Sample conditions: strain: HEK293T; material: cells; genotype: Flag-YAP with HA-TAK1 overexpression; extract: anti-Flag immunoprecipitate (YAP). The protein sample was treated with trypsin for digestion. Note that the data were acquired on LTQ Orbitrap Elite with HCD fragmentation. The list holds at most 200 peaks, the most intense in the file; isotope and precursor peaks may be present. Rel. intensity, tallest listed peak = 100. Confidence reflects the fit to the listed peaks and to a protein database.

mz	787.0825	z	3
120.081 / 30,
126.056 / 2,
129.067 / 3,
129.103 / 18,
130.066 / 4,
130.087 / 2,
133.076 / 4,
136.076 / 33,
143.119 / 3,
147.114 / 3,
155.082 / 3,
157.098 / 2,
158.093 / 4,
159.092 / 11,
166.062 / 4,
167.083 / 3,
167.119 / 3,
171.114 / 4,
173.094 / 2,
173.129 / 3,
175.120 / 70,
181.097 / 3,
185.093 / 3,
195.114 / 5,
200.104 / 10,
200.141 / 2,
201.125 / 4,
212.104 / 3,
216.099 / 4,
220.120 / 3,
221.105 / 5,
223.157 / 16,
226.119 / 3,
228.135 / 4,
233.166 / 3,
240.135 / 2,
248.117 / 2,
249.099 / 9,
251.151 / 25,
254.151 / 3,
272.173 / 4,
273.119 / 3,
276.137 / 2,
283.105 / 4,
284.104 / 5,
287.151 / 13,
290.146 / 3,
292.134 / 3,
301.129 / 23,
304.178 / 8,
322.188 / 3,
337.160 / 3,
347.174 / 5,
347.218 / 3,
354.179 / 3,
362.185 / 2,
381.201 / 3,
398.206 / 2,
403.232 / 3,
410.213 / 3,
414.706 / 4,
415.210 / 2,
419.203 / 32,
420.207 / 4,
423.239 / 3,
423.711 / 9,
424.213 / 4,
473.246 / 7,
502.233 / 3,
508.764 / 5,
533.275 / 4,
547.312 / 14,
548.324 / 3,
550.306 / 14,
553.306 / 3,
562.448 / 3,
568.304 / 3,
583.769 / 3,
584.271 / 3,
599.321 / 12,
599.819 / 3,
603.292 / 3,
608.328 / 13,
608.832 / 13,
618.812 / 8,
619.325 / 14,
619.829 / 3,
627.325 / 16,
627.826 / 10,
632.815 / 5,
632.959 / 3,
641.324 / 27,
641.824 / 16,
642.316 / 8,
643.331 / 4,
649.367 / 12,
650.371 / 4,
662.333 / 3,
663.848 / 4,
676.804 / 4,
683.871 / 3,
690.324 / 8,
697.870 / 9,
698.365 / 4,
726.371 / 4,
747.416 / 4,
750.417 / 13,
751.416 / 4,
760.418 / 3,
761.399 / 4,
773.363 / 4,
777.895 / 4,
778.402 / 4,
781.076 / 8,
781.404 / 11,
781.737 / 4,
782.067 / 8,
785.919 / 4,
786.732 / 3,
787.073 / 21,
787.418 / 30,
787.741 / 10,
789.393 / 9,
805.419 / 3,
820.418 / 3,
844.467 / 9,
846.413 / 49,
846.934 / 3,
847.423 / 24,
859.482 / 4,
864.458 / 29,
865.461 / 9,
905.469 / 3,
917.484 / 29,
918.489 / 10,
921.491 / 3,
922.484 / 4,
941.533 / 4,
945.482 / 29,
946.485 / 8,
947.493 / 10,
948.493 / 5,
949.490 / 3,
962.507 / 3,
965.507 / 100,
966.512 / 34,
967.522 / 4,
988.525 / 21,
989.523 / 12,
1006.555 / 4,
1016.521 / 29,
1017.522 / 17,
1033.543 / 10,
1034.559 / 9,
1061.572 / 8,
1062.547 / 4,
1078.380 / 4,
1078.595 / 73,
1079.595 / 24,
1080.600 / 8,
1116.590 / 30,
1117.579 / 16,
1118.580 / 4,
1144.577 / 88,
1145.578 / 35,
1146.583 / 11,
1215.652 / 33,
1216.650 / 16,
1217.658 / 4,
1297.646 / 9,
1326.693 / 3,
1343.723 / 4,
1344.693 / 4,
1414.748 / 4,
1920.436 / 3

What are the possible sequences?
1) FRDPSSVGVAQHLTNTVFIDR	99%

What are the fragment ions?
120.081: immonium F, 129.103: internal VG-CO, 143.119: internal VA-CO, 157.098: internal VG, 158.093: y1-NH3, 167.083: internal PS-H2O, 171.114: internal VA, 173.129: internal TV-CO, 175.120: y1, 185.093: internal PS, 200.104: internal AQ, 201.125: internal TV, 216.099: internal TN, 223.157: internal HL-CO, 228.135: internal GVA, 251.151: internal HL, 273.119: y2-NH3, 287.151: b2-NH3, 290.146: y2, 304.178: b2, 403.232: y3, 414.706: b8-H2O²⁺, 415.210: b8-H2O²⁺ M+1, 419.203: b3, 420.207: b3 M+1, 423.711: b8²⁺, 424.213: b8²⁺ M+1, 473.246: b9²⁺, 508.764: b10²⁺, 533.275: y4-NH3, 550.306: y4, 599.321: y10-H2O²⁺, 599.819: y10-H2O²⁺ M+1, 603.292: b5, 608.328: y10²⁺, 608.832: y10²⁺ M+1, 632.815: b12-NH3²⁺, 641.324: b12²⁺, 641.824: b12²⁺ M+1, 649.367: y5, 650.371: y5 M+1, 663.848: y11-NH3²⁺, 690.324: b6, 697.870: b13²⁺, 698.365: b13²⁺ M+1, 750.417: y6, 751.416: y6 M+1, 761.399: a7, 781.076: precursor-H2O³⁺, 781.404: precursor-H2O³⁺ M+1, 781.737: precursor-H2O³⁺ M+2, 782.067: precursor-H2O³⁺ M+3, 789.393: b7, 846.413: b8, 846.934: b16-H2O²⁺, 847.423: b8 M+1, 864.458: y7, 865.461: y7 M+1, 905.469: b17²⁺, 917.484: a9, 918.489: a9 M+1, 922.484: y17²⁺, 945.482: b9, 946.485: b9 M+1, 947.493: y8-H2O, 948.493: y8-H2O M+1, 949.490: y8-H2O M+2, 962.507: y18-NH3²⁺, 965.507: y8, 966.512: y8 M+1, 967.522: y8 M+2, 988.525: a10, 989.523: a10 M+1, 1016.521: b10, 1017.522: b10 M+1, 1061.572: y9-NH3, 1078.595: y9, 1079.595: y9 M+1, 1080.600: y9 M+2, 1116.590: a11, 1144.577: b11, 1145.578: b11 M+1, 1146.583: b11 M+2, 1215.652: y10, 1216.650: y10 M+1, 1217.658: y10 M+2, 1326.693: y11-NH3, 1343.723: y11, 1414.748: y12